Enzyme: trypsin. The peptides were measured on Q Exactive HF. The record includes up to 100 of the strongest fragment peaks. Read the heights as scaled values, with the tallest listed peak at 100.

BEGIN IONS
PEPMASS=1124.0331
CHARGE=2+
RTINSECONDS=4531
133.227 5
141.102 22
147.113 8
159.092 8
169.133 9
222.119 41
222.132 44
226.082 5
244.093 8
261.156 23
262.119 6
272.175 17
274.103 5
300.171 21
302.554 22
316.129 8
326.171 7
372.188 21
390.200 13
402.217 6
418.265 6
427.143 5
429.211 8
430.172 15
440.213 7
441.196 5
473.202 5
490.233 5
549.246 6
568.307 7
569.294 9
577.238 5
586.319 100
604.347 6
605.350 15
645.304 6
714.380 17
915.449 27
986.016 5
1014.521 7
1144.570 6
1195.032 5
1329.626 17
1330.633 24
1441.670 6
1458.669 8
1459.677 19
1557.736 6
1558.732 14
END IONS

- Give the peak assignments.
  {"y1 +K": 147.113, "y2 +N": 261.156, "y3 +E": 390.200, "y5 +PV": 586.319, "y7 +GA": 714.380, "y9 +SN": 915.449, "y10 +V": 1014.521, "y13 +GEE": 1329.626, "y14 +E": 1458.669, "y15 +V": 1557.736, "b2 +IW": 300.171, "b3 +E": 429.211, "y3-H2O": 372.188, "y5-H2O": 568.307, "y5-NH3": 569.294, "a2": 272.175, "EN-H2O internal": 226.082, "EN internal": 244.093, "NF internal": 262.119, "WE internal": 316.129, "PVE internal": 326.171, "WEN internal": 430.172, "PVEN internal": 440.213, "ENFV internal": 490.233, "WENF internal": 577.238, "imm. W": 159.092, "y13 M+1": 1330.633}

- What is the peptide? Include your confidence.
  1. IWENFVEGEEVSNGAPVENK	99%

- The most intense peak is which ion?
  m/z 586.319 is y5: the last 5 residues (PVENK), charge 1+.

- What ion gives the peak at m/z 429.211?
  Ion: b3. m/z: 429.211. Corresponds to the first 3 residues (IWE), charge 1+.